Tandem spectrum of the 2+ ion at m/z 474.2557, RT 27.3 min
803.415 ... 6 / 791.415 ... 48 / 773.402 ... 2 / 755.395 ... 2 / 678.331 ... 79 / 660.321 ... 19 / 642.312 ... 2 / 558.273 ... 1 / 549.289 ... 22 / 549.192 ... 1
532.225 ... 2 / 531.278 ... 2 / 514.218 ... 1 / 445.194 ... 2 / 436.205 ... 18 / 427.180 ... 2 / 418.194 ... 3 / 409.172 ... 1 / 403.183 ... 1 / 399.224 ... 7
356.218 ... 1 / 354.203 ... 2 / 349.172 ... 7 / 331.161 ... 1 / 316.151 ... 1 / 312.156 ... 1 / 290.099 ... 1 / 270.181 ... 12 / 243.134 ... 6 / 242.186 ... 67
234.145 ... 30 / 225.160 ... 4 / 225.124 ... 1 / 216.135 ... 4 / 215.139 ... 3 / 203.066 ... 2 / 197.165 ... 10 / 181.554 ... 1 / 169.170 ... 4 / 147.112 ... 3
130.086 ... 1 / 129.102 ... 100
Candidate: VGLELSSDK
Confidence in the match: likely
Next best: VLGELSSDK (unlikely)
The order of two neighbouring residues is in doubt.
Fragment matches (top candidate): 147.112 [y_1] | 349.172 [y_3] | 436.205 [y_4] | 549.289 [y_5] | 678.331 [y_6] | 791.415 [y_7] | 270.181 [b_3] | 399.224 [b_4] | 130.086 [y_1-NH3] | 331.161 [y_3-H2O] | 418.194 [y_4-H2O] | 531.278 [y_5-H2O] | 660.321 [y_6-H2O] | 773.402 [y_7-H2O] | 129.102 [a_2] | 242.186 [a_3] | 203.066 [int SD] | 215.139 [int LE-CO] | 225.124 [int LE-H2O] | 243.134 [int LE] | 290.099 [int SSD] | 356.218 [int LEL] | 403.183 [int LSSD]

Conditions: Taxonomy: Lepeophtheirus salmonis. Cement dissected from adult female lice, SDS-PAGE with colloidal Coomassie, 100 kDa band excised, in-gel reduction, alkylation and trypsin digestion; nanoLC C18 Orbitrap Eclipse with FAIMS, DDA. Experimental condition: material: cement (egg string material); time: adult female; extract: SDS-PAGE gel band at 100 kDa. The sample was digested using trypsin. The instrument was Orbitrap Eclipse, and the fragmentation method was HCD.